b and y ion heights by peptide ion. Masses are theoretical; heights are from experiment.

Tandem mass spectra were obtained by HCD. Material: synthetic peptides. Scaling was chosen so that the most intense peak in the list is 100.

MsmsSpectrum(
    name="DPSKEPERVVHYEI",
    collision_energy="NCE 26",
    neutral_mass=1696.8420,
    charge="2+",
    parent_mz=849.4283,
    msms=[
    (300.119, 2, "b3"),
    (424.208, 3, "y3"),
    (428.214, 3, "b4"),
    (557.257, 5, "b5"),
    (561.267, 7, "y4"),
    (637.828, 15, "b11^2+"),
    (699.872, 2, "y11^2+"),
    (719.360, 14, "b12^2+"),
    (743.388, 7, "y12^2+"),
    (783.881, 21, "b13^2+"),
    (791.915, 100, "y13^2+"),
    (915.505, 2, "y7"),
    (1038.521, 3, "b9"),
    (1137.590, 6, "b10"),
    (1141.600, 13, "y9"),
    (1270.643, 5, "y10"),
    (1274.649, 2, "b11")
]
)

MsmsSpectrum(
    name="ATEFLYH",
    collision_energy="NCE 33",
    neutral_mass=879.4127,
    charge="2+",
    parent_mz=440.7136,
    msms=[
    (156.077, 100, "y1"),
    (173.092, 13, "b2"),
    (302.135, 1, "b3"),
    (319.140, 38, "y2"),
    (432.224, 12, "y3"),
    (579.293, 16, "y4"),
    (708.335, 8, "y5"),
    (809.383, 2, "y6")
]
)

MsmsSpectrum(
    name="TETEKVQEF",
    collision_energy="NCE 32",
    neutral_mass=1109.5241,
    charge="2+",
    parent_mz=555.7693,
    msms=[
    (166.086, 63, "y1"),
    (231.098, 100, "b2"),
    (295.129, 7, "y2"),
    (332.145, 7, "b3"),
    (423.187, 6, "y3"),
    (461.188, 5, "b4"),
    (650.351, 21, "y5"),
    (688.351, 16, "b6"),
    (779.393, 17, "y6"),
    (816.410, 11, "b7"),
    (880.441, 81, "y7"),
    (945.452, 13, "b8")
]
)

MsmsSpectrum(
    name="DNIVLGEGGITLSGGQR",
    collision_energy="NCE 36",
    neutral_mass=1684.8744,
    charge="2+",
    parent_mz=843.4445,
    msms=[
    (175.119, 8, "y1"),
    (230.077, 100, "b2"),
    (343.161, 58, "b3"),
    (360.199, 2, "y3"),
    (417.220, 7, "y4"),
    (442.230, 12, "b4"),
    (504.252, 9, "y5"),
    (555.314, 1, "b5"),
    (617.337, 5, "y6"),
    (718.384, 18, "y7"),
    (831.468, 4, "y8"),
    (888.490, 9, "y9"),
    (945.511, 36, "y10"),
    (1074.554, 12, "y11"),
    (1131.575, 65, "y12"),
    (1244.659, 45, "y13"),
    (1343.728, 15, "y14")
]
)